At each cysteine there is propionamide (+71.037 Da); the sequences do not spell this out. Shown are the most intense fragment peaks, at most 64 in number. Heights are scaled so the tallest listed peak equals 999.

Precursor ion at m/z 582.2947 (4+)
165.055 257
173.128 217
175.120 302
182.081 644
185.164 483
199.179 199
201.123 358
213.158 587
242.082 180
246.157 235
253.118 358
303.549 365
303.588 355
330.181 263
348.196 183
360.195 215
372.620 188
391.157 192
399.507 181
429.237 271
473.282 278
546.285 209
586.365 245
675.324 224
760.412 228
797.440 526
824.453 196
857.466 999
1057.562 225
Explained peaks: 175.120: y1, 246.157: y2, 360.195: y3, 429.237: y7++, 473.282: y4, 586.365: y5, 760.412: y6, 857.466: y7
Top candidate: GM(ox)YGIENEVFLSLPCILNAR
Est. probability: 90%
Modified residues: oxidation on M2
Formula: C103H164N26O31S2
Monoisotopic mass: 2325.1497 Da
Share of listed intensity explained: 30%
Backbone bonds with an ion: 7 of 19
Species: Bos taurus
Order not fixed by the main ion series: G1-L13

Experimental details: The analysed material came from Bos taurus. Sample conditions: strain: German Holstein; material: kidney cortex and medulla; medium: total mixed ration, 15% crude protein. The peptides come from proteins digested with trypsin. Data were collected on Q Exactive HF.